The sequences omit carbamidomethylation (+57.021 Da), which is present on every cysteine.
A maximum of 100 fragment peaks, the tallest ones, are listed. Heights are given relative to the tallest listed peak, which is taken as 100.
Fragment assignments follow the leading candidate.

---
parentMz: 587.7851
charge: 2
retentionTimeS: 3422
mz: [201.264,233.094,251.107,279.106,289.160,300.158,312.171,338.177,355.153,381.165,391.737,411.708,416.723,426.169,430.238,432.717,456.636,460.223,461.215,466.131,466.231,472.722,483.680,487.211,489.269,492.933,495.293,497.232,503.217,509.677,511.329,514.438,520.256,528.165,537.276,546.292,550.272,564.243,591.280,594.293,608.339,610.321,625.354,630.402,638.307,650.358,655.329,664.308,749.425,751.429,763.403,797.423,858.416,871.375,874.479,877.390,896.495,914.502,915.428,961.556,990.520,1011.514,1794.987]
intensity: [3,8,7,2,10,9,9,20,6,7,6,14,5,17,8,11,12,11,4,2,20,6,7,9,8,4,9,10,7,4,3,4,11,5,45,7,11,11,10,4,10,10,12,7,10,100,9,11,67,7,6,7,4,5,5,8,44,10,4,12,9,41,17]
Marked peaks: 338.177 y2 +YR | 466.231 y3 +Q | 537.276 y4 +A | 650.358 y5 +I | 749.425 y6 +V | 896.495 y7 +F | 1011.514 y8 +D | 426.169 b3 +YDF | 638.307 b5 +VI | 520.256 y4-17 | 251.107 a2 | 610.321 a5
Top hit: YDFVIAQYR
Probability: 0.90
Lower-ranked matches: none in contention
Monoisotopic mass: 1173.5819 Da | Matched intensity: 50% | Cleavages seen: 7 of 8 | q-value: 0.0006 | Order not fixed by the main ion series: Y8-R9

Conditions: The proteins underwent trypsin digestion. Which instrument? timsTOF Pro.